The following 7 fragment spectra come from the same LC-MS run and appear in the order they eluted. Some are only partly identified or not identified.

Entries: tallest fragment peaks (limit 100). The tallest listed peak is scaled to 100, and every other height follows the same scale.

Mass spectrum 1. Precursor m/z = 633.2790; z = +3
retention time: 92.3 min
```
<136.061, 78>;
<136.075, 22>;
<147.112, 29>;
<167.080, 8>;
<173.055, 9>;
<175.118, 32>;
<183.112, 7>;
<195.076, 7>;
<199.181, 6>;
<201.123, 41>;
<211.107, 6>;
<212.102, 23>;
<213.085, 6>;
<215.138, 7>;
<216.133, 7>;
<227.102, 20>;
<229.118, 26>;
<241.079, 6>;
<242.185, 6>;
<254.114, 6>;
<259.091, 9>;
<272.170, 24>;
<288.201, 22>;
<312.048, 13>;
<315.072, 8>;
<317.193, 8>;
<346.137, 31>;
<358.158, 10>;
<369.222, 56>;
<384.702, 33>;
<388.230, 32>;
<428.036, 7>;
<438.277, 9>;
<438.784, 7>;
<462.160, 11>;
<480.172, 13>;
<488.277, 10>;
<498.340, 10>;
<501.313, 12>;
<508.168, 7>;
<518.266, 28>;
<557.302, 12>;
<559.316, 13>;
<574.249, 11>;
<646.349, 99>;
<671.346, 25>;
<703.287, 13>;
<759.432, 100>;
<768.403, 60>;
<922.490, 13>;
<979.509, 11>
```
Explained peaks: 175.118: y1 +R; 272.170: y2 +P; 369.222: y3 +P; 557.302: y5 +ST; 671.346: y6 +N; 768.403: y7 +P; 384.702: y7^2; 315.072: b2 +S(+79.97)F; 346.137: b3-H3PO4; 574.249: b5-H3PO4; 703.287: b6-H3PO4; 358.158: int. EVE
Top hit: S(+79.97)FEVEEVETPNSTPPR
Estimated confidence: very likely, 95%

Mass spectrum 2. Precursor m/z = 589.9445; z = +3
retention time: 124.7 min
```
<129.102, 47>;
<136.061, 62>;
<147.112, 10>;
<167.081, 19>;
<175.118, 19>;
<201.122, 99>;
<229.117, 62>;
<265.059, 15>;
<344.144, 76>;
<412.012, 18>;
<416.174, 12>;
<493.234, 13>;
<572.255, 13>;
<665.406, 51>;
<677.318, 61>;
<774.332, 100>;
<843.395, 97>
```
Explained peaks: 175.118: y1 +R; 493.234: y5; 677.318: y7 +PS; 229.117: b2 +DL; 344.144: b3 +D; 843.395: y9-H3PO4; 201.122: a2; 265.059: int. PS(+79.97); 416.174: int. PSSSG
Top hit: DLDLLASVPS(+79.97)PSSSGSR
Estimated confidence: very likely, 85%

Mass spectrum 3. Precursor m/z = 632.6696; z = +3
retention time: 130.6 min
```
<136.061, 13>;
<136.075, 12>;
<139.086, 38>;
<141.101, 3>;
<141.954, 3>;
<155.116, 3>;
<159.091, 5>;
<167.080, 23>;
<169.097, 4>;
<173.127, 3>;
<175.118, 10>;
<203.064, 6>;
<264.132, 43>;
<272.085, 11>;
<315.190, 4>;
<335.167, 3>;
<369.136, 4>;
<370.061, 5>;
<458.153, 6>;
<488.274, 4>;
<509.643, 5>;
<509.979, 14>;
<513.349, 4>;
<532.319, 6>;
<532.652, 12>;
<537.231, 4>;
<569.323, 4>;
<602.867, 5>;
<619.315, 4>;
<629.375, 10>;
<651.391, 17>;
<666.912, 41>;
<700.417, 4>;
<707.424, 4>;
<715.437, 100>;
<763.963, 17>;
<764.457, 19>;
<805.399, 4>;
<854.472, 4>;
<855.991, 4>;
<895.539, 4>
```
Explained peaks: 513.349: y4; 895.539: y7 +PWV; 666.912: y11^2; 715.437: y12^2 +P; 763.963: y13^2 +P; 509.643: y13^3; 203.064: b2 +SD; 370.061: b3 +S(+79.97); 855.991: y15-H3PO4^2; 272.085: b3-H3PO4; 369.136: b4-H3PO4; 537.231: b6-H3PO4; 141.101: int. PA-CO; 169.097: int. PA; 159.091: imm W; 764.457: y13^2 13C
Top hit: SDS(+79.97)PPAPLRPWVPLRK
Estimated confidence: very likely, 95%

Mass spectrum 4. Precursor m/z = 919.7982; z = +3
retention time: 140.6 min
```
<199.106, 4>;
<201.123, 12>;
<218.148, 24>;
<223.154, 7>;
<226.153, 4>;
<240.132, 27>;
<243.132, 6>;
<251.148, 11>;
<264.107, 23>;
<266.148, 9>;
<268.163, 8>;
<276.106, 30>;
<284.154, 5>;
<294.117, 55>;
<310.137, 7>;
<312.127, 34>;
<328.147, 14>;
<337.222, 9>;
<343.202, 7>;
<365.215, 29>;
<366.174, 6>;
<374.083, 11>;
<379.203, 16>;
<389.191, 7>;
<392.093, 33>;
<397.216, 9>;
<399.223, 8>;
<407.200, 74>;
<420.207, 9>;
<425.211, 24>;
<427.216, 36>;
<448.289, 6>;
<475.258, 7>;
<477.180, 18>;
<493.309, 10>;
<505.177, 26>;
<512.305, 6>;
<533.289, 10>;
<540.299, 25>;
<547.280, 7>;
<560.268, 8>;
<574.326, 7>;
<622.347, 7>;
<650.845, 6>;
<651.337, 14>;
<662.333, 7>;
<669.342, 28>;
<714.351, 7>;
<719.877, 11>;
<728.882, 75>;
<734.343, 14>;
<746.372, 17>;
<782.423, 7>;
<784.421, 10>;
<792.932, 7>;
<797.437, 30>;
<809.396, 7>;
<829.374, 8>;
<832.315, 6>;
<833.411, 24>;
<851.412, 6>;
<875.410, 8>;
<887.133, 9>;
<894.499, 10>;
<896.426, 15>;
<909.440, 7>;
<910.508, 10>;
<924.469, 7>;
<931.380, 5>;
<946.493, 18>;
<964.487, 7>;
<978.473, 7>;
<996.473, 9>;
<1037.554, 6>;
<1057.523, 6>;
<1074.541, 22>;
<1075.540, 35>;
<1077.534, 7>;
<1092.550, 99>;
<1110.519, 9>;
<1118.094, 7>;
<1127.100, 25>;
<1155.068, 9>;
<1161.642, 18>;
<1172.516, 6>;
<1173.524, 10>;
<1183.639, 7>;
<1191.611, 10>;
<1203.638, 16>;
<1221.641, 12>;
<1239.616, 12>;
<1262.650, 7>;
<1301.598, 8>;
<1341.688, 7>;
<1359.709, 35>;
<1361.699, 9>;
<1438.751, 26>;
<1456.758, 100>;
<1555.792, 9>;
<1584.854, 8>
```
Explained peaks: 218.148: y2 +AK; 420.207: y4 +SD; 533.289: y5 +I; 662.333: y6 +E; 809.396: y7 +F; 896.426: y8 +S; 1092.550: y10 +PV; 1191.611: y11 +V; 1262.650: y12 +A; 1359.709: y13 +P; 1456.758: y14 +P; 728.882: y14^2; 1584.854: y15 +K; 792.932: y15^2; 1127.100: y21^2; 1183.639: y22^2 +L; 392.093: b3 +S(+79.97)SH; 505.177: b4 +L; 832.315: b7 +PTE; 931.380: b8 +V; 1173.524: b10 +IE; 1301.598: b11 +K; 833.411: b15^2; 201.123: y2-NH3; 978.473: y9-NH3; 1074.541: y10-H2O; 1341.688: y13-H2O; 1438.751: y14-H2O; 719.877: y14-H2O^2; 1118.094: y21-H2O^2; 294.117: b3-H3PO4; 374.083: b3-H2O; 407.200: b4-H3PO4; 734.343: b7-H3PO4; 946.493: b9-H3PO4; 1075.540: b10-H3PO4; 1203.638: b11-H3PO4; 650.845: b12-H3PO4^2; 784.421: b15-H3PO4^2; 477.180: a4; 887.133: prec-H3PO4^3; 199.106: int. PT; 223.154: int. HL-CO; 226.153: int. KP; 243.132: int. IE; 251.148: int. HL; 266.148: int. PPA; 268.163: int. PAV; 310.137: int. PTE-H2O; 328.147: int. PTE; 365.215: int. PPAV; 427.216: int. PTEV; 540.299: int. PTEVI; 560.268: int. PVSFE; 669.342: int. PTEVIE
Top hit: S(+79.97)SHLPTEVIEKPPAVPVSFEISDAK
Estimated confidence: very likely, 90%
Other candidates: SS(+79.97)HLPTEVIEKPPAVPVSFEISDAK (long shot, 10%)
These differ only in where the modification sits.

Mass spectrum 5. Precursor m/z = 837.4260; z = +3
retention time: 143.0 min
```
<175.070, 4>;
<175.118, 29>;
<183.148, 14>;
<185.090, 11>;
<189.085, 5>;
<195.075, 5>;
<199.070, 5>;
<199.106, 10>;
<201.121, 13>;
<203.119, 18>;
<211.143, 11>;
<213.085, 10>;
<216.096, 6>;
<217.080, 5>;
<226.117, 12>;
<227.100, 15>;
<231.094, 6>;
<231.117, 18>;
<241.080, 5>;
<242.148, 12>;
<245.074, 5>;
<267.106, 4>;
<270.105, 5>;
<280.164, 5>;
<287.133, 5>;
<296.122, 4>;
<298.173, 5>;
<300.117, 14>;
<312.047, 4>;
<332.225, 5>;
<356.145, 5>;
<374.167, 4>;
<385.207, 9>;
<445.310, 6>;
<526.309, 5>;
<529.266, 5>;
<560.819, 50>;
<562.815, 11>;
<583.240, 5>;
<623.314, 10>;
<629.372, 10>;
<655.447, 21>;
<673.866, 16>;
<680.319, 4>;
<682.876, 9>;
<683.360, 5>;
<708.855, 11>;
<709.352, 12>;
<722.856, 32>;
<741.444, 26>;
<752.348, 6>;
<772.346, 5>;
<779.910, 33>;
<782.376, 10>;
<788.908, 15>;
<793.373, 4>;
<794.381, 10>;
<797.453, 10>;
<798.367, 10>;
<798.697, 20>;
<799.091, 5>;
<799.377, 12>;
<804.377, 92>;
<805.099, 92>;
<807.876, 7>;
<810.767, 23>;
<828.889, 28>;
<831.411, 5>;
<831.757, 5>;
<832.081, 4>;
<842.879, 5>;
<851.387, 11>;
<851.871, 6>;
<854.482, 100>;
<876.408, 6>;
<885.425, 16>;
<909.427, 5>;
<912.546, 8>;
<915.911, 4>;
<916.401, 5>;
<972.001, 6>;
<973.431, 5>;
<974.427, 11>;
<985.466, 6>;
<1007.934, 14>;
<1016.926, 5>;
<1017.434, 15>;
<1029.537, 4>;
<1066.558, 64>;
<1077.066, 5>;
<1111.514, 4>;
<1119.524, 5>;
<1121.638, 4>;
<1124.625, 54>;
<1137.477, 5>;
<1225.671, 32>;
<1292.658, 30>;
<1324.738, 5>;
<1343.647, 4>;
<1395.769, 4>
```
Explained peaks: 175.118: y1 +R; 629.372: y5; 797.453: y7 +PA; 854.482: y8 +G; 1066.558: y10 +PD; 1292.658: y12 +PE; 885.425: y16^2; 231.117: b2 +MV; 741.444: b6; 526.309: b9^2 +PGR; 722.856: b12^2 +S(+79.97)PE; 828.889: b14^2 +PD; 799.377: y14-H2O^2; 876.408: y16-H2O^2; 560.819: b10-H3PO4^2; 673.866: b12-H3PO4^2; 779.910: b14-H3PO4^2; 203.119: a2; 831.411: prec-H2O^3; 831.757: prec-NH3^3; 226.117: int. GPA; 270.105: int. PDG
Top hit: MVIQLRPGRS(+79.97)PEPDGPAPPFLR
Estimated confidence: very likely, 90%

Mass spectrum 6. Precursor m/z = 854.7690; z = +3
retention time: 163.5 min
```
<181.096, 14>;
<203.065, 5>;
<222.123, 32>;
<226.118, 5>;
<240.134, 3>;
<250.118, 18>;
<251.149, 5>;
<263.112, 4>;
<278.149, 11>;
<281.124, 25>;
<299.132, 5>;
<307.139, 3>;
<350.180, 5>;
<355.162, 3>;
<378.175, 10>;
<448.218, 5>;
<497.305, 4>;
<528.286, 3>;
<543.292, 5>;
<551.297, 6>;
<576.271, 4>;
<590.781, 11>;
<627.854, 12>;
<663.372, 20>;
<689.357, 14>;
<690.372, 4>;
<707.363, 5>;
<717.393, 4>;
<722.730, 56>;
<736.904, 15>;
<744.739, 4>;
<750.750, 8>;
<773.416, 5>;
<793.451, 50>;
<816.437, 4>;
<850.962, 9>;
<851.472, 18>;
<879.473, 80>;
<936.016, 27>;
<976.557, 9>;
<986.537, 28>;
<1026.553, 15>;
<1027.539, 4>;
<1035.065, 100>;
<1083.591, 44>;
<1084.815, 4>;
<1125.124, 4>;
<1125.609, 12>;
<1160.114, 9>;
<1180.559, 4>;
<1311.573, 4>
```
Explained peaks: 528.286: y5; 497.305: y9^2; 627.854: y12^2 +GGF; 663.372: y13^2 +A; 736.904: y14^2 +F; 793.451: y15^2 +L; 850.962: y16^2 +D; 879.473: y17^2 +G; 936.016: y18^2 +L; 986.537: y19^2 +T; 1035.065: y20^2 +P; 1083.591: y21^2 +P; 976.557: y9-NH3; 1026.553: y20-NH3^2; 299.132: b4-H3PO4; 707.363: b8-H3PO4; 226.118: int. PAG
Top hit: GAST(+79.97)PPTLGDLFAGGFPVLRPAGQR
Estimated confidence: very likely, 85%
Other candidates: GAS(+79.97)TPPTLGDLFAGGFPVLRPAGQR (long shot, 10%)
These differ only in where the modification sits.

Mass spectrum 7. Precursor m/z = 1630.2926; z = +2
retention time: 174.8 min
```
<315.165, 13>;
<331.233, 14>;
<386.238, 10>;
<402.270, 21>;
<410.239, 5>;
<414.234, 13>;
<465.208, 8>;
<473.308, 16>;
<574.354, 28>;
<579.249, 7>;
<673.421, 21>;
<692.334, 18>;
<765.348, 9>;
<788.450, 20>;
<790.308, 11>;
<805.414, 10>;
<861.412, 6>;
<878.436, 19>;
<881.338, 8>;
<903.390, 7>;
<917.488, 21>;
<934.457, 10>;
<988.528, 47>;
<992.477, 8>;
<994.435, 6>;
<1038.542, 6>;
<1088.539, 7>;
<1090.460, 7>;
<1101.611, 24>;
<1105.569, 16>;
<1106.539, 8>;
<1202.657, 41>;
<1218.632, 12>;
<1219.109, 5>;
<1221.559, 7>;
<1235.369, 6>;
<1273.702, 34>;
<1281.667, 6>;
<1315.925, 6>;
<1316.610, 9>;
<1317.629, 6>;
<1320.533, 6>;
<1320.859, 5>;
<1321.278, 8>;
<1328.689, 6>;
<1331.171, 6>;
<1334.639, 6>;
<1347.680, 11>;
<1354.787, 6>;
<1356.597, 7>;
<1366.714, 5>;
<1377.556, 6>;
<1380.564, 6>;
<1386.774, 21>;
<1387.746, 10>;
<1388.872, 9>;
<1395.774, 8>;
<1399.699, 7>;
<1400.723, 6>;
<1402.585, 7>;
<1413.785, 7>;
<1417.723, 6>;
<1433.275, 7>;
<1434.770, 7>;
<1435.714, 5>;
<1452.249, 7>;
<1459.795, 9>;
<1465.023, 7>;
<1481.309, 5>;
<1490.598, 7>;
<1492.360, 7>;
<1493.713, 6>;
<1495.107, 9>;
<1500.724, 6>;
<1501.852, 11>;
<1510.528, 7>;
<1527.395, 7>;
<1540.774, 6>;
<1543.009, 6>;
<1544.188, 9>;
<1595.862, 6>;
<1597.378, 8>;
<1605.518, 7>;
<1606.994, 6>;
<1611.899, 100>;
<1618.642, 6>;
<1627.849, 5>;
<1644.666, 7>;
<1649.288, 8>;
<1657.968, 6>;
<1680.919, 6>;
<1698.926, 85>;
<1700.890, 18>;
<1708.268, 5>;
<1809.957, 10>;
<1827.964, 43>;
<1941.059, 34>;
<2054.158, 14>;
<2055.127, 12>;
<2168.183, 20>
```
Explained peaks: 331.233: y3 +LAK; 402.270: y4 +A; 473.308: y5 +A; 574.354: y6 +T; 673.421: y7 +V; 788.450: y8 +D; 917.488: y9 +E; 988.528: y10 +A; 1101.611: y11 +L; 1202.657: y12 +T; 1273.702: y13 +A; 1386.774: y14 +L; 1611.899: y16 +PQ; 1698.926: y17 +S; 1827.964: y18 +E; 1941.059: y19 +L; 2168.183: y21 +NL; 315.165: b3 +LSN; 414.234: b4 +V; 1680.919: y17-H2O; 1809.957: y18-H2O; 1331.171: y26-H3PO4^2; 881.338: b9-H3PO4; 1221.559: b12-H3PO4; 1334.639: b13-H3PO4; 386.238: a4; 410.239: int. PQLA
Top hit: LSNVSS(+79.97)S(+79.97)GSINLLESPQLATLAEDVTAALAK
Estimated confidence: long shot, 30%
Other candidates: LSNVSSS(+79.97)GS(+79.97)INLLESPQLATLAEDVTAALAK (long shot, 25%); LSNVSS(+79.97)SGS(+79.97)INLLESPQLATLAEDVTAALAK (long shot, 20%); LSNVS(+79.97)SS(+79.97)GSINLLESPQLATLAEDVTAALAK (long shot, 5%)
These differ only in where the modification sits.

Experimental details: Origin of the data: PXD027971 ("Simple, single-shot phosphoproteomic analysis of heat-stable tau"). Organisms in this study: Macaca mulatta and Rattus norvegicus. Digest: trypsin. The spectra were recorded on Q Exactive.